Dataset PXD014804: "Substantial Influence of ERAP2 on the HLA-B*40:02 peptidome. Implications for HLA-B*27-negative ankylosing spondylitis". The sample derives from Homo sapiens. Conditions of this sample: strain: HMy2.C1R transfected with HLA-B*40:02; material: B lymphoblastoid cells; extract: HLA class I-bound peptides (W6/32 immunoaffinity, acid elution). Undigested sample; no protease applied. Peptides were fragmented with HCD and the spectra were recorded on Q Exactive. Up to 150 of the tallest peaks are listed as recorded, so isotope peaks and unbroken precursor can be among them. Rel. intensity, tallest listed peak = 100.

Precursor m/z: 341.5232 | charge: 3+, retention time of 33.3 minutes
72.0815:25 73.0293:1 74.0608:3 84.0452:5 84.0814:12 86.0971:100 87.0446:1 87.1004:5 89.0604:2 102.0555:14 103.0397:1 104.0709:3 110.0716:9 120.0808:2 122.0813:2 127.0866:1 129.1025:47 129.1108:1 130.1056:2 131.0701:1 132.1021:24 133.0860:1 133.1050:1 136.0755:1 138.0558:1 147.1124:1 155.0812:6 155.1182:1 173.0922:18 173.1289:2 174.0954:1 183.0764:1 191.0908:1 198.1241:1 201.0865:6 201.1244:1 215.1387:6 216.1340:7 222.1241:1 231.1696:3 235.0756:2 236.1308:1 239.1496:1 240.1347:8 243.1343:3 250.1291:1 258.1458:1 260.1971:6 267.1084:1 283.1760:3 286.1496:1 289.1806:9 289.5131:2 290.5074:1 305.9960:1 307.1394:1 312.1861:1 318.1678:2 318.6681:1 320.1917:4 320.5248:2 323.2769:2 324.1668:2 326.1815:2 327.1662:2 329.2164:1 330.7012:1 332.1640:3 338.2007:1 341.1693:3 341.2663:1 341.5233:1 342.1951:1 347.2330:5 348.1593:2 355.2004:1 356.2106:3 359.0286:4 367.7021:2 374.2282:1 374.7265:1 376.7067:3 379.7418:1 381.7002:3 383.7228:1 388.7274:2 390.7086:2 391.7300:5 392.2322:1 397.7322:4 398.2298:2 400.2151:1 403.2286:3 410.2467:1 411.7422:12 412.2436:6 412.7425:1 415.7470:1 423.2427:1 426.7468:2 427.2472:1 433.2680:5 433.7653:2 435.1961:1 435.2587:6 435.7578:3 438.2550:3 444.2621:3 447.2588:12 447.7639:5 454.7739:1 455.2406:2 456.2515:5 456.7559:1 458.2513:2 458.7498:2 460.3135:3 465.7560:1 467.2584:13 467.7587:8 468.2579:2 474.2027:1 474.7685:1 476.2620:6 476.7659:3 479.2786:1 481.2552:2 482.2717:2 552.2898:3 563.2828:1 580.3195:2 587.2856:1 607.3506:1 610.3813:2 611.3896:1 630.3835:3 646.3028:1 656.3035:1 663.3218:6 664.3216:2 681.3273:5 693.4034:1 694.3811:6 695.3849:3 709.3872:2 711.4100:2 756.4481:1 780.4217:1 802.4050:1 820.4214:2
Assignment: AEKSM(+15.99)LSKL 0.99
PTMs: oxidation on M5; Error: -0.0 ppm; Matched intensity: 51%; Cleavages seen: 8 of 8; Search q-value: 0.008; Residues the ladder does not order: none
Peak annotations: 84.0452 is imm E-H2O, 84.0814 is imm K-NH3, 86.0971 is imm L/I, 87.1004 is imm L/I isotope, 102.0555 is imm E, 132.1021 is y1, 133.1050 is y1 isotope, 173.0922 is a2, 173.1289 is LS-CO internal, 174.0954 is a2 isotope, 183.0764 is b2-H2O, 198.1241 is KS-H2O internal, 201.0865 is b2, 201.1244 is LS internal, 216.1340 is KS internal, 235.0756 is SM(+15.99) internal, 240.1347 is EK-H2O internal, 258.1458 is EK internal, 260.1971 is y2, 320.1917 is precursor-CH4SO 3+, 320.5248 is precursor-CH4SO 3+ isotope, 329.2164 is y3-H2O, 341.5233 is precursor 3+, 347.2330 is y3, 348.1593 is SM(+15.99)L internal, 379.7418 is y7-CH4SO 2+, 403.2286 is y7-NH3 2+, 411.7422 is y7 2+, 412.2436 is y7 2+ isotope, 412.7425 is y7 2+ 2nd isotope, 444.2621 is y8-CH4SO 2+, 460.3135 is y4, 467.2584 is y8-H2O 2+, 467.7587 is y8-H2O 2+ isotope, 468.2579 is y8-H2O 2+ 2nd isotope, 476.2620 is y8 2+, 476.7659 is y8 2+ isotope, 607.3506 is y5, 630.3835 is y6-CH4SO, 694.3811 is y6, 695.3849 is y6 isotope